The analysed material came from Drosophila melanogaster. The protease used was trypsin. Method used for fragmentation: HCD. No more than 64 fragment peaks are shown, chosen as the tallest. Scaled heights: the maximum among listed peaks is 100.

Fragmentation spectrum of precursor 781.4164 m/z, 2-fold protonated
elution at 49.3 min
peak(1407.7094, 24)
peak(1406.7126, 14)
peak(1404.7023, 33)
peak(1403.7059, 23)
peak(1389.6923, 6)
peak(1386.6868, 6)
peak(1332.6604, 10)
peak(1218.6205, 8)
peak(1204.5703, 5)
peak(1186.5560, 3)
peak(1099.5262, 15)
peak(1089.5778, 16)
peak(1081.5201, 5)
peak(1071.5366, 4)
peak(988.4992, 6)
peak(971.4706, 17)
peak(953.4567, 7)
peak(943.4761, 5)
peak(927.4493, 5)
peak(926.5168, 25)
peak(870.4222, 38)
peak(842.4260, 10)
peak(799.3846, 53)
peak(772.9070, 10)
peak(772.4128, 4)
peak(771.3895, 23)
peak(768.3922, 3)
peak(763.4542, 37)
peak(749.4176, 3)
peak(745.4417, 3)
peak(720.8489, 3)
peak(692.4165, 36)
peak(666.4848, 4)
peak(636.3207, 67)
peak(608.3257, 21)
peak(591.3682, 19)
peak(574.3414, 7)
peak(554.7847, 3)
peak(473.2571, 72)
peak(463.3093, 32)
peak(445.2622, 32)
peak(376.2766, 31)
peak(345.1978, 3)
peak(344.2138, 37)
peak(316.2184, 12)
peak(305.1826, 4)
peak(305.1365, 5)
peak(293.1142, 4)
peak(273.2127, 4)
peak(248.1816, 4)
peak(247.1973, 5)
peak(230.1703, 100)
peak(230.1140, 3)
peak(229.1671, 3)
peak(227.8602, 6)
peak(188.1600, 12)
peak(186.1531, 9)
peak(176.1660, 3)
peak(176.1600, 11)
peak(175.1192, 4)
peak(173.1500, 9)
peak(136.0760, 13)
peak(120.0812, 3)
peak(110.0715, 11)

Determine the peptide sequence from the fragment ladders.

The neutral mass of the precursor (m/z 781.4164, 2+) is 1560.818 Da.

For the y series, read from the C-terminus and start from water plus a proton (19.018):
y1 376.2766: +357.2588 = K(+229.16)
y2 463.3093: +87.0327 = S
y3 591.3682: +128.0589 = Q
y4 692.4165: +101.0483 = T
y5 763.4542: +71.0377 = A
y6 926.5168: +163.0626 = Y
y7 1089.5778: +163.0610 = Y
y8 1218.6205: +129.0427 = E
Gap between the last y ion and the whole peptide (MH+): 343.21 = N with the terminal +229.16

In the b series, reading runs from the N-terminus and begins at a proton (1.007):
b1 344.2138: +343.2065 = N with the terminal +229.16
b2 473.2571: +129.0433 = E
b3 636.3207: +163.0636 = Y
b4 799.3846: +163.0639 = Y
b5 870.4222: +71.0376 = A
b6 971.4706: +101.0484 = T
b7 1099.5262: +128.0556 = Q
b8 1186.5560: +87.0298 = S
Remaining mass between the last b ion and MH+ - H2O: 357.26 = K(+229.16)

We match the spectrum to [TMT6plex]-NEYYATQSK[TMT6plex], calculated mass 1560.819 Da.

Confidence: very strong, 99%
Annotation:
| m/z | ion |
|---|---|
| 230.17 | tag ion |
| 473.26 | b2 |
| 636.32 | b3 |
| 799.38 | b4 |
| 870.42 | b5 |
| 763.45 | y5 |
| 344.21 | b1 |
| 692.42 | y4 |
| 445.26 | a2 |
| 463.31 | y2 |
| 376.28 | y1 |
| 926.52 | y6 |
| 771.39 | a4 |
| 608.33 | a3 |
| 591.37 | y3 |
| 971.47 | b6 |
| 1089.58 | y7 |
| 1099.53 | b7 |
| 136.08 | immonium Y |
| 316.22 | a1 |
| 772.91 | precursor-NH3^2+ |
| 842.43 | a5 |
| 1218.62 | y8 |
| 574.34 | y3-NH3 |
| 953.46 | b6-H2O |
| 1081.52 | b7-H2O |
| 943.48 | a6 |
| 772.41 | precursor-H2O^2+ |
| 293.11 | int. EY |
| 1071.54 | a7 |
| 1186.56 | b8 |
| 230.11 | int. TQ |
| 745.44 | y5-H2O |